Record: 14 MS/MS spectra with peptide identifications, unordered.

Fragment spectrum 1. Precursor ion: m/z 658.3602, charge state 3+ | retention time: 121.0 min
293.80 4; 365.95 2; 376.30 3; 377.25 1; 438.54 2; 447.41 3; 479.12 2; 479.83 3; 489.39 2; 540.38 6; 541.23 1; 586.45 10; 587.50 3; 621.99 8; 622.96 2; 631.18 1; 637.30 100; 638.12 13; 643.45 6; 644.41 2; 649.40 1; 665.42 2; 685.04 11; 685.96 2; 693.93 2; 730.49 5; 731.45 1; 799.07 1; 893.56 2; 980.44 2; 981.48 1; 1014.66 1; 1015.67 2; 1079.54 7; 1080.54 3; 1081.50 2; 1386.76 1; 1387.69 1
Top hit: [TMT6plex]-M[Oxidation]PLENLEEEGLPK[TMT6plex]
Confidence in the match: fairly confident, 90%
Elemental formula: C81[13C]8H147N17[15N]2O28S
Monoisotopic mass: 1972.0593 Da
Source protein: 26S proteasome non-ATPase regulatory subunit 6 (PSMD6, Q15008)
Residues whose order the peaks leave open: M1-L3, E4-E9, L11-P12
Identified fragments: {"y1": 376.30, "y3": 586.45, "y3 2+": 293.80, "y4": 643.45, "y10": 1386.76, "b10": 1387.69, "y10-H2O 2+": 685.04, "y4 isotope": 644.41}

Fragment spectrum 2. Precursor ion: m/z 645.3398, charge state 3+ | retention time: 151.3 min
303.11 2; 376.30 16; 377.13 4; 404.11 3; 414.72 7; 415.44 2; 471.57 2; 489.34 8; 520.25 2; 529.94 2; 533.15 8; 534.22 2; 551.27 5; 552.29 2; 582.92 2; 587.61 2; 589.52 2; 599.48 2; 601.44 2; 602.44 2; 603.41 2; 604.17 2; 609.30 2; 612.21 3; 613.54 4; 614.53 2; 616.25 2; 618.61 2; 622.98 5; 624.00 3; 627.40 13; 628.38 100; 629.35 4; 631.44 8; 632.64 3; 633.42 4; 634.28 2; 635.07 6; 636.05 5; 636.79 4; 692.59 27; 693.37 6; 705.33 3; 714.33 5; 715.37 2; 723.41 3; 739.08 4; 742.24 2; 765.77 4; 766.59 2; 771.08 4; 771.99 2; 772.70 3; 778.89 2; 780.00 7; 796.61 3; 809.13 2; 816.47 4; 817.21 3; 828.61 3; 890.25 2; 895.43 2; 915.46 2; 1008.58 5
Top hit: [Acetyl]-METFDPTELPELLK[TMT6plex]
Confidence in the match: confident, 99%
Elemental formula: C85[13C]4H141N16[15N]O28S
Monoisotopic mass: 1932.9957 Da
Source protein: DNA primase small subunit (PRIM1, P49642)
Residues whose order the peaks leave open: M1-E2, P6-L9, P10-L12
Identified fragments: {"y1": 376.30, "y2": 489.34, "y5": 828.61, "y9 2+": 635.07, "y10 2+": 692.59, "b2": 303.11, "b3": 404.11, "b4": 551.27, "y1 isotope": 377.13, "b4 isotope": 552.29}

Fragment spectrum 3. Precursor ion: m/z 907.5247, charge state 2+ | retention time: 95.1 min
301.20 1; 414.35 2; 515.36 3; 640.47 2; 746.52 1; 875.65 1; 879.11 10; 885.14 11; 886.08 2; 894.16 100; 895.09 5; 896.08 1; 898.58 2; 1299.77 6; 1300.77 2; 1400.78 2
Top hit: [TMT6plex]-AITPQAQEELQK[TMT6plex]
Confidence in the match: fairly confident, 90%
Elemental formula: C74[13C]8H138N18[15N]2O25
Monoisotopic mass: 1813.0351 Da
Source protein: A-kinase anchor protein 12 (AKAP12, Q02952)
Residues whose order the peaks leave open: P4-Q7, E9-K12
Identified fragments: {"y4": 746.52, "y5": 875.65, "y9": 1299.77, "y10": 1400.78, "b1": 301.20, "b2": 414.35, "b3": 515.36, "y9 isotope": 1300.77}

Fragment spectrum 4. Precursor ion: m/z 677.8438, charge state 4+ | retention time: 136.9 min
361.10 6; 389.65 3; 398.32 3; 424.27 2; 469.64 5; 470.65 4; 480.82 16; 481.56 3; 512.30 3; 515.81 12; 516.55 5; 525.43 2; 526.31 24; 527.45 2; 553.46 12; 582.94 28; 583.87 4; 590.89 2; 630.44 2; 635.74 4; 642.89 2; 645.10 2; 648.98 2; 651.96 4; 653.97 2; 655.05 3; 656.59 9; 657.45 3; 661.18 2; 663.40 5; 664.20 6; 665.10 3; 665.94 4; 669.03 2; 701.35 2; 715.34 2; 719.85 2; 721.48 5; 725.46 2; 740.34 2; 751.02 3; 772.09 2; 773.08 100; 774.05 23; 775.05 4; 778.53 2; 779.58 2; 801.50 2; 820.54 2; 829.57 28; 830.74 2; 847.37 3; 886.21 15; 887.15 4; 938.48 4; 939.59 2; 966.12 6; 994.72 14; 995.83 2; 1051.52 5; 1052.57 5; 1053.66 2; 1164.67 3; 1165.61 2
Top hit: [TMT6plex]-YC[Carbamidomethyl]PAGC[Carbamidomethyl]LLPFAEISGTIPHGYR
Confidence in the match: fairly confident, 90%
Elemental formula: C120[13C]4H187N30[15N]O33S2
Monoisotopic mass: 2707.3454 Da
Source protein: Discoidin, CUB and LCCL domain-containing protein 2 (DCBLD2, Q96PD2)
Residues whose order the peaks leave open: Y1-A4, P9-R22
Identified fragments: {"y14 3+": 515.81, "y15 2+": 829.57, "y16 2+": 886.21, "y17 2+": 966.12, "y18 2+": 994.72, "b4": 721.48, "b5": 778.53, "b6": 938.48, "b7": 1051.52, "b7 2+": 526.31, "b8": 1164.67, "b8 2+": 582.94, "b2 or y15 3+": 553.46, "y14 2+ or y21 3+": 773.08, "b5 isotope": 779.58, "b6 isotope": 939.59, "b8 isotope": 1165.61}

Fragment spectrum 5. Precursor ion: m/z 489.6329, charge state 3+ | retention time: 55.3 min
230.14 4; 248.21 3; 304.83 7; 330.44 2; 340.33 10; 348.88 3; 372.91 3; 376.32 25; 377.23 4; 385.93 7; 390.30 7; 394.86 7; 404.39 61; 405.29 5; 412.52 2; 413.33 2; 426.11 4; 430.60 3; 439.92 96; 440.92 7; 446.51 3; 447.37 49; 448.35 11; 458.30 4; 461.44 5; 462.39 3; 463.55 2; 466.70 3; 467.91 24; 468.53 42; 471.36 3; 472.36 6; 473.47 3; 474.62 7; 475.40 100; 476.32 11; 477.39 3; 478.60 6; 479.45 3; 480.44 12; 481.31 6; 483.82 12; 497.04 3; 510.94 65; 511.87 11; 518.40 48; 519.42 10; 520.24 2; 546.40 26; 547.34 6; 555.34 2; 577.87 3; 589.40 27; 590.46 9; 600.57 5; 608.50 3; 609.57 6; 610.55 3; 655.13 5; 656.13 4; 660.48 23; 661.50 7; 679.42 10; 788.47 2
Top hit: [TMT6plex]-IHQAQAAAAK[TMT6plex]
Confidence in the match: confident, 99%
Elemental formula: C59[13C]8H113N17[15N]2O17
Monoisotopic mass: 1465.8771 Da
Source protein: Nuclear factor related to kappa-B-binding protein (NFRKB, Q6P4R8)
Residues whose order the peaks leave open: I1-H2
Identified fragments: {"y1": 376.32, "y2": 447.37, "y3": 518.40, "y4": 589.40, "y5": 660.48, "y6": 788.47, "y6 2+": 394.86, "b2": 480.44, "b3": 608.50, "b4": 679.42, "b4 2+": 340.33, "b5 2+": 404.39, "b6 2+": 439.92, "b7 2+": 475.40, "b8 2+": 510.94, "b9 2+": 546.40, "precursor-H2O 3+": 483.82, "y1 isotope": 377.23, "y2 isotope": 448.35, "y3 isotope": 519.42, "y4 isotope": 590.46}

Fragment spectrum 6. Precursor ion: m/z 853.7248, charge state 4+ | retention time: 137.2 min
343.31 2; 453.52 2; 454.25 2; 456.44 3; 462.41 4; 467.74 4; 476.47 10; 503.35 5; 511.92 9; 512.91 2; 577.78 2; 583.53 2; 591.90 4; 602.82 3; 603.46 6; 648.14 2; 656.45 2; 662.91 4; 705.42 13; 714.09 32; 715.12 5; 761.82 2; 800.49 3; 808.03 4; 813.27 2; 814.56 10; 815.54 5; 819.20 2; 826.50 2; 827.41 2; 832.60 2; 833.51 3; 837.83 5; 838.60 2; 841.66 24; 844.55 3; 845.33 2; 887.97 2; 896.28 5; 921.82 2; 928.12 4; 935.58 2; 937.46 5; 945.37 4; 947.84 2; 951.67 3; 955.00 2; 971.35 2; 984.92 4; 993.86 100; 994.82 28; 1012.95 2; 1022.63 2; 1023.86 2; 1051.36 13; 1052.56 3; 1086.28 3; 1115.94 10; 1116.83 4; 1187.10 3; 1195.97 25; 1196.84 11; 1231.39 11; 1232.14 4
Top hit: [TMT6plex]-IIFPNHAC[Carbamidomethyl]EDPPAVLLEVQGTLQRPLVR
Confidence in the match: fairly confident, 90%
Elemental formula: C151[13C]4H252N41[15N]O42S
Monoisotopic mass: 3410.8700 Da
Source protein: Low-density lipoprotein receptor-related protein 10 (LRP10, Q7Z4F1)
Residues whose order the peaks leave open: P4-N5, P12-R28
Identified fragments: {"y17 2+": 945.37, "y18 2+": 993.86, "y19 2+": 1051.36, "y20 2+": 1115.94, "y21 2+": 1195.97, "y22 2+": 1231.39, "b1": 343.31, "b2": 456.44, "b3": 603.46, "b5": 814.56, "b6": 951.67, "b6 2+": 476.47, "b7 2+": 511.92, "b10 2+": 714.09, "b5 isotope": 815.54}

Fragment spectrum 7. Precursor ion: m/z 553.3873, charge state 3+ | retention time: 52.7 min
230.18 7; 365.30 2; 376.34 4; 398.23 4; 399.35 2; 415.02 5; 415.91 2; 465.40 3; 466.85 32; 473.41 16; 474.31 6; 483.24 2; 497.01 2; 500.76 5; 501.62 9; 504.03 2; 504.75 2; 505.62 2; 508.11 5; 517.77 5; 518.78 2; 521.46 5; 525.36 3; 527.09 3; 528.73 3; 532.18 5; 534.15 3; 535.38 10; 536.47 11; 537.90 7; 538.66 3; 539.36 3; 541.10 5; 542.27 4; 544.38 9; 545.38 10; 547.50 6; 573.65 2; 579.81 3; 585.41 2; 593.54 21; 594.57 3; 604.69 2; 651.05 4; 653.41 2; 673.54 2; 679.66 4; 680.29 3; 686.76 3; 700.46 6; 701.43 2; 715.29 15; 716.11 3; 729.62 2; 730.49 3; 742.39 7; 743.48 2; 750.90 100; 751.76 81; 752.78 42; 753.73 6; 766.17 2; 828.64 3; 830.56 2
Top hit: [TMT6plex]-AK[TMT6plex]AVK[TMT6plex]PK[TMT6plex]
Confidence in the match: fairly confident, 90%
Elemental formula: C66[13C]16H144N14[15N]4O16
Monoisotopic mass: 1657.1426 Da
Residues whose order the peaks leave open: A1-A3
Identified fragments: {"y1": 376.34, "y2": 473.41, "y3": 830.56, "b3": 729.62, "b4": 828.64, "b5 2+": 593.54, "y2 isotope": 474.31}

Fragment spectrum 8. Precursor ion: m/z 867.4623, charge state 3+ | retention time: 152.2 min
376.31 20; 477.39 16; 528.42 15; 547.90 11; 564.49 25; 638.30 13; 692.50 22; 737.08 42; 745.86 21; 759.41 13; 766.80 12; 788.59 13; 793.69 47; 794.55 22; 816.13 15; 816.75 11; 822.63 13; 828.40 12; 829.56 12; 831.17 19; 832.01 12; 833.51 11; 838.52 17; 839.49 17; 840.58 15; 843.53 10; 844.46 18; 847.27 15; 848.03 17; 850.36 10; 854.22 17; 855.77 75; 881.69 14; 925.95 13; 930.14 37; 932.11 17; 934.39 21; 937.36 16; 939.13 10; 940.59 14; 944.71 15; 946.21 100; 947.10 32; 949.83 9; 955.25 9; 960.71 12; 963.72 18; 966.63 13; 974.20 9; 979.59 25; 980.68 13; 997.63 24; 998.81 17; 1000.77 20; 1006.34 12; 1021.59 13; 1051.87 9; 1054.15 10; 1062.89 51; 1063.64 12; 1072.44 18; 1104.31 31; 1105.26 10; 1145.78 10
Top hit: [TMT6plex]-VWSMLADLEESLGTFQSTK[TMT6plex]
Confidence in the match: confident, 99%
Elemental formula: C111[13C]8H188N24[15N]2O36S
Monoisotopic mass: 2599.3609 Da
Source protein: Pre-mRNA-splicing factor SYF1 (XAB2, Q9HCS7)
Residues whose order the peaks leave open: V1-L8, E9-S11
Identified fragments: {"y1": 376.31, "y2": 477.39, "y3": 564.49, "y4": 692.50, "y6": 940.59, "y7": 997.63, "b8": 1145.78, "b11 2+": 745.86, "b13 2+": 831.17, "b14 2+": 881.69, "b15 2+": 955.25, "b17 2+": 1062.89, "y7-H2O": 979.59, "b11-H2O 2+": 737.08, "b12-H2O 2+": 793.69, "b15-H2O 2+": 946.21, "b18-H2O 2+": 1104.31, "y7-H2O isotope": 980.68, "y7 isotope": 998.81}

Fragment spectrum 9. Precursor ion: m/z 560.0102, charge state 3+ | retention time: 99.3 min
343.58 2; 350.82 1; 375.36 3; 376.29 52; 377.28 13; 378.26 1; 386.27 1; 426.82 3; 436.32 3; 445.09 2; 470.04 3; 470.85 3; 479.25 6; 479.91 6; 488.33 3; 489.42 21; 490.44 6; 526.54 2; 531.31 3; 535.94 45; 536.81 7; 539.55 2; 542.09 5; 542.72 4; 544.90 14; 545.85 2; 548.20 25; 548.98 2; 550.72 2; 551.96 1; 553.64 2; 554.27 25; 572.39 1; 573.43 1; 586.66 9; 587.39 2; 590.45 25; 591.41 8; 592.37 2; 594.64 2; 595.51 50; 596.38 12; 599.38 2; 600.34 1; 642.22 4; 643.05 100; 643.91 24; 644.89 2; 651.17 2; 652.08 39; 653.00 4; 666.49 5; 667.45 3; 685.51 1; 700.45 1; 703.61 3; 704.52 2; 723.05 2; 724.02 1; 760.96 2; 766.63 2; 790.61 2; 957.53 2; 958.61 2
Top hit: [TMT6plex]-QAAVTSTSLTIK[TMT6plex]
Confidence in the match: confident, 99%
Elemental formula: C68[13C]8H134N16[15N]2O23
Monoisotopic mass: 1677.0078 Da
Source protein: B-cell receptor CD22 (CD22, P20273)
Residues whose order the peaks leave open: Q1-V4, T5-S8
Identified fragments: {"y1": 376.29, "y2": 489.42, "y3": 590.45, "y4": 703.61, "b4": 599.38, "b8 2+": 488.33, "b9 2+": 544.90, "b10 2+": 595.51, "b11 2+": 652.08, "b8-H2O": 957.53, "b9-H2O 2+": 535.94, "b10-H2O 2+": 586.66, "b11-H2O 2+": 643.05, "precursor-H2O 3+": 554.27, "y1 isotope": 377.28, "y2 isotope": 490.44, "y3 isotope": 591.41, "y4 isotope": 704.52, "b8-H2O isotope": 958.61}

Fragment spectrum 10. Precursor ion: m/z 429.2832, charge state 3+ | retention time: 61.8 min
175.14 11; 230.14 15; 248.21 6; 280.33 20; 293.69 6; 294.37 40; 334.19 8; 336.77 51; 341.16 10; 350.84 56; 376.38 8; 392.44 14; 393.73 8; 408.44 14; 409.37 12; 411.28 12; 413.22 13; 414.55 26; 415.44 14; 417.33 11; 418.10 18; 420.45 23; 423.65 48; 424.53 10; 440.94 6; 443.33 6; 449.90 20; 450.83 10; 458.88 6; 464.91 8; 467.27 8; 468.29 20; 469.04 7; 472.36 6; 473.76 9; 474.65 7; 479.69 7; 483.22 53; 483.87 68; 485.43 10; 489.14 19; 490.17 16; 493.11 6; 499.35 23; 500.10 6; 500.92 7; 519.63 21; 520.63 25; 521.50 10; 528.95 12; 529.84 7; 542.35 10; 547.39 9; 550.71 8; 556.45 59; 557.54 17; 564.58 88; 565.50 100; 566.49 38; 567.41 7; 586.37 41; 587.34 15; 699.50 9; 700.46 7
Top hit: [TMT6plex]-K[TMT6plex]IPTVNR
Confidence in the match: confident, 98%
Elemental formula: C52[13C]8H106N14[15N]2O14
Monoisotopic mass: 1284.8284 Da
Source protein: SURP and G-patch domain-containing protein 2 (SUGP2, Q8IX01)
Residues whose order the peaks leave open: none
Identified fragments: {"y1": 175.14, "y4": 489.14, "y5": 586.37, "y5 2+": 293.69, "y6": 699.50, "b4 2+": 449.90, "b5 2+": 499.35, "b6 2+": 556.45}

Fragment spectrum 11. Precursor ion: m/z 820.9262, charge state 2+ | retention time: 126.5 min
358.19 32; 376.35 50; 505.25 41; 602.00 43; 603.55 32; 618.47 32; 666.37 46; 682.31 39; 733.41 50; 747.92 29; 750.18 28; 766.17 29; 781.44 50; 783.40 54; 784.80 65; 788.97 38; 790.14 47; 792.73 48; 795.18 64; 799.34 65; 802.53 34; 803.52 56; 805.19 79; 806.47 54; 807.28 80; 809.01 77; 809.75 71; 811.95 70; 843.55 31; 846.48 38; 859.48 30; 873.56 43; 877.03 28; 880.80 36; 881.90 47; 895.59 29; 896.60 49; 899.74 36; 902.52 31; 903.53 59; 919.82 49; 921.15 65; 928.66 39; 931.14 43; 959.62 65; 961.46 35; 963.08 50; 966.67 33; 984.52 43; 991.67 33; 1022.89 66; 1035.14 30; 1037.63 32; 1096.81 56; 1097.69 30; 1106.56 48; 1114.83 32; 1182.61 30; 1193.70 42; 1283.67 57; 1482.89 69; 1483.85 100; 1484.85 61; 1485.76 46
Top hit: [TMT6plex]-QTC[Carbamidomethyl]NLIFSLC[Carbamidomethyl]R
Confidence in the match: confident, 99%
Elemental formula: C67[13C]4H118N19[15N]O20S2
Monoisotopic mass: 1639.8377 Da
Source protein: Ubiquitin carboxyl-terminal hydrolase 34 (USP34, Q70CQ2)
Residues whose order the peaks leave open: C3-N4, L9-R11
Identified fragments: {"y5": 682.31, "y9": 1182.61, "y10": 1283.67, "b1": 358.19, "b4": 733.41, "b5": 846.48, "b6": 959.62, "b7": 1106.56, "b8": 1193.70, "precursor-H2O 2+": 811.95}

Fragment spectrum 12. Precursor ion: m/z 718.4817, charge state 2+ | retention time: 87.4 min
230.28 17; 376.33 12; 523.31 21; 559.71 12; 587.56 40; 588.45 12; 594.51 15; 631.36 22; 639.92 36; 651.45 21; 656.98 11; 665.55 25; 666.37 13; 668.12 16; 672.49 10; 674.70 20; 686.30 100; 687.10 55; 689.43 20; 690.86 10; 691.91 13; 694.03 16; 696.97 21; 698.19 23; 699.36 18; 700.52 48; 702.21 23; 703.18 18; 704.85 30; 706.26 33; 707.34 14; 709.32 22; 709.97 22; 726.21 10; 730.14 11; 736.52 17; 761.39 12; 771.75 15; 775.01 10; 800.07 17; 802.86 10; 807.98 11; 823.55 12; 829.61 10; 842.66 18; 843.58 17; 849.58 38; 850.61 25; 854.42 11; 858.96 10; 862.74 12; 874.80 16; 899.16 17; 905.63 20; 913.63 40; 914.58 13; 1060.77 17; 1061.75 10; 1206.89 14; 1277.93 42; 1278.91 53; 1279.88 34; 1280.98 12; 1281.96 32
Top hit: [TMT6plex]-K[TMT6plex]IAAAFK[TMT6plex]
Confidence in the match: confident, 99%
Elemental formula: C60[13C]12H121N12[15N]3O14
Monoisotopic mass: 1434.9531 Da
Source protein: Dedicator of cytokinesis protein 10 (DOCK10, Q96BY6)
Residues whose order the peaks leave open: none
Identified fragments: {"y1": 376.33, "y2": 523.31, "y3": 594.51, "y4": 665.55, "y5": 736.52, "y6": 849.58, "b1": 587.56, "b2": 700.52, "b4": 842.66, "b5": 913.63, "b6": 1060.77, "a2": 672.49, "b1 isotope": 588.45, "y4 isotope": 666.37, "y6 isotope": 850.61, "b5 isotope": 914.58, "b6 isotope": 1061.75}

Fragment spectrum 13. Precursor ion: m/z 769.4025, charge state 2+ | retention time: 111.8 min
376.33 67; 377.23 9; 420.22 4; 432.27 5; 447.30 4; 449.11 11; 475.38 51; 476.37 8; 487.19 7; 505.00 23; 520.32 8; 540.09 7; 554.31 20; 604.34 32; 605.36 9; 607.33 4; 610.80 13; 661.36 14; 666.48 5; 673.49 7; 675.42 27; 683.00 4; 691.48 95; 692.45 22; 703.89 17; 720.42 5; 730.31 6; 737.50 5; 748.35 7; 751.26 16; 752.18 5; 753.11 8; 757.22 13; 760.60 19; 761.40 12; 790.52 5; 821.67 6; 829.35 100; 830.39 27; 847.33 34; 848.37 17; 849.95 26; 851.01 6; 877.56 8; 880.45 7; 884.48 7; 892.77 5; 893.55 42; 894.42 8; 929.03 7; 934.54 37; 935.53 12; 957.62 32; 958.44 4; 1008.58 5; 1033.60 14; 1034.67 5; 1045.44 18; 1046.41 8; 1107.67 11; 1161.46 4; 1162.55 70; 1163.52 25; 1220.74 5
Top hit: [Acetyl]-MTTEVGSVSEVK[TMT6plex]
Confidence in the match: confident, 99%
Elemental formula: C62[13C]4H113N14[15N]O24S
Monoisotopic mass: 1536.7908 Da
Source protein: Band 4.1-like protein 2 (EPB41L2, O43491)
Residues whose order the peaks leave open: T2-E4, S9-E10
Identified fragments: {"y1": 376.33, "y2": 475.38, "y4": 691.48, "y5": 790.52, "y6": 877.56, "y7": 934.54, "y8": 1033.60, "y11 2+": 683.00, "b4": 505.00, "b6": 661.36, "b7": 748.35, "b8": 847.33, "y4-H2O": 673.49, "b4-H2O": 487.19, "b7-H2O": 730.31, "b8-H2O": 829.35, "b10-H2O": 1045.44, "a7": 720.42, "b5 or y3": 604.34, "y9 or b11": 1162.55, "precursor-H2O 2+": 760.60, "y1 isotope": 377.23, "y2 isotope": 476.37, "y4 isotope": 692.45, "b8-H2O isotope": 830.39, "b8 isotope": 848.37, "y7 isotope": 935.53, "y8 isotope": 1034.67, "b10-H2O isotope": 1046.41}

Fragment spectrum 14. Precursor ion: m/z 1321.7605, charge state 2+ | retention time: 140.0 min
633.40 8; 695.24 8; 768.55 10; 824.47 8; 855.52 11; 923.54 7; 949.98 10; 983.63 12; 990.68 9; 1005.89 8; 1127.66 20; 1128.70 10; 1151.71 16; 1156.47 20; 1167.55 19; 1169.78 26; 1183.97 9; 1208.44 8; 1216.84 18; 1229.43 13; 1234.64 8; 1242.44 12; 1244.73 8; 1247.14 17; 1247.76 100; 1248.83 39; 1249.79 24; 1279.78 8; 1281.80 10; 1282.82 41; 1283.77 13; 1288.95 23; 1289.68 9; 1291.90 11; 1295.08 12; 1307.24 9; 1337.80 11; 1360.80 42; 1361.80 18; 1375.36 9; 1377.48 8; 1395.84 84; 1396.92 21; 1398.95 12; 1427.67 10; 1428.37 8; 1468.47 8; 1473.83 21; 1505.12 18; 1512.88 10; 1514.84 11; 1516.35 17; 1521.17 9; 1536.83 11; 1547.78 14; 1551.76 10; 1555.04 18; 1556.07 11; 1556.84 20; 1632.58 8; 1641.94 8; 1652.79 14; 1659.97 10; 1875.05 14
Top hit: [TMT6plex]-LNPTLSQSVILPGGLVSMETK[TMT6plex]
Confidence in the match: fairly confident, 90%
Elemental formula: C112[13C]8H206N26[15N]2O35S
Monoisotopic mass: 2641.5130 Da
Source protein: Transcription factor 20 (TCF20, Q9UGU0)
Residues whose order the peaks leave open: L1-L5, S8-V9, P12-L15, S17-K21
Identified fragments: {"y5": 824.47, "y6": 923.54, "y10": 1247.76, "y11": 1360.80, "y12": 1473.83, "y14": 1659.97, "y16": 1875.05, "b5": 768.55, "b6": 855.52, "b7": 983.63, "b9": 1169.78, "b10": 1282.82, "b11": 1395.84, "y14-H2O": 1641.94, "b9-H2O": 1151.71, "y10 isotope": 1248.83, "b10 isotope": 1283.77, "y11 isotope": 1361.80, "b11 isotope": 1396.92}

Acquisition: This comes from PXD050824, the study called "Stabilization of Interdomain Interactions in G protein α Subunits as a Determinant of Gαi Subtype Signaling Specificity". Origin (species): Homo sapiens. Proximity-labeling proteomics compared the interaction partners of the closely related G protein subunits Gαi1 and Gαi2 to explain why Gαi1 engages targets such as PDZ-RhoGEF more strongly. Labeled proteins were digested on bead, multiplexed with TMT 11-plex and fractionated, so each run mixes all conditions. Proteins were subjected to digestion with trypsin. Recorded with CID fragmentation (instrument: Orbitrap Fusion). Low-resolution MS/MS; allow 0.5 m/z on fragment masses.